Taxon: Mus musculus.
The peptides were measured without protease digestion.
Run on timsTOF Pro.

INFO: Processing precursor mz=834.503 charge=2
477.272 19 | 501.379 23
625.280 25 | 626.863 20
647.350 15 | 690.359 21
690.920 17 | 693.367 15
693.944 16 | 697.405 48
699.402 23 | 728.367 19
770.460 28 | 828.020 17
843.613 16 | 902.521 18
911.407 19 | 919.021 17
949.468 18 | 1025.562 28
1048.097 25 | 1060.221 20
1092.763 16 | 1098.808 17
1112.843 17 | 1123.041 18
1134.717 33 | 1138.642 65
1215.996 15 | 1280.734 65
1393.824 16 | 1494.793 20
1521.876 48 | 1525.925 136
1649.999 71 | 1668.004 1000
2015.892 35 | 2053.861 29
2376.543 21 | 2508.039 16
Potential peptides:
1. AAPFFIVRHQLLKK [99%]
Modified residues: none | Formula: C81H130N22O16 | Calculated mass: 1667.0035 Da | Bond coverage: 7 of 13 | Source protein: Cytochrome c oxidase subunit 7C, mitochondrial (Cox7c, P17665) | Species: Mus musculus | Residues the ladder does not order: P3-I6, V7-R8, H9-Q10
Identified fragments: y4 = 501.379 | b6 = 647.350 | b12++ = 697.405 | b8 = 902.521 | b11 = 1280.734 | b12 = 1393.824 | b13 = 1521.876 | y12 = 1525.925 | precursor = 1668.004